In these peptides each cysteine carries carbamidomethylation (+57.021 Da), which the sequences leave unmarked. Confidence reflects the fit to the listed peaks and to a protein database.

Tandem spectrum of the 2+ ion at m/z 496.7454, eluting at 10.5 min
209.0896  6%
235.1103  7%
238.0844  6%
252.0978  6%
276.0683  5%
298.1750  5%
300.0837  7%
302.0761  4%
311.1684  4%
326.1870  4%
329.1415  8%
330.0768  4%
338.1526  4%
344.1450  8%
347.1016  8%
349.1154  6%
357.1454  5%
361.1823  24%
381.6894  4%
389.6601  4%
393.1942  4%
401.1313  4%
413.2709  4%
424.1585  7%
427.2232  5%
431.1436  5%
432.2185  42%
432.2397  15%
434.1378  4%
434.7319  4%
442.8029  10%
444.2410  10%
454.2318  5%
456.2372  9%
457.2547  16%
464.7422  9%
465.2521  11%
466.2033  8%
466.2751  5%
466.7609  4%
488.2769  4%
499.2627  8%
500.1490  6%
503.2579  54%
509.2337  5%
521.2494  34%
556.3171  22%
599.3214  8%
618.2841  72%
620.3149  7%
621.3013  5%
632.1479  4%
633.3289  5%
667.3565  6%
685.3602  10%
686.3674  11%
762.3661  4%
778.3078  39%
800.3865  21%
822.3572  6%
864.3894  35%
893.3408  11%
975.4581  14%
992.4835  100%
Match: KDEVGAM[Oxidation]AR - probable
Share of listed intensity explained: 33% | Neutral mass: 991.476 Da
Marked peaks:
  393.1942 y3
  454.2318 b4-H2O
  457.2547 y5-CH4SO
  464.7422 p-CH4SO++
  521.2494 y5
  556.3171 y6-CH4SO
  620.3149 y6
  685.3602 y7-CH4SO
  800.3865 y8-CH4SO
  864.3894 y8
  992.4835 p
Apparently also in the isolation window: TDCDAAADR/2 at m/z 497.70, with y3 361.1823, y4 432.2185, y5 503.2579, y6 618.2841, y8 893.3408

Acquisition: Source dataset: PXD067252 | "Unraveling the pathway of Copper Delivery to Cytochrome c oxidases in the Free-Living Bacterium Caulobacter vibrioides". Organism: Caulobacter vibrioides NA1000. Conditions of this sample: strain: NA1000; material: whole cells. Proteins were cut into peptides with trypsin. Instrument = timsTOF Pro.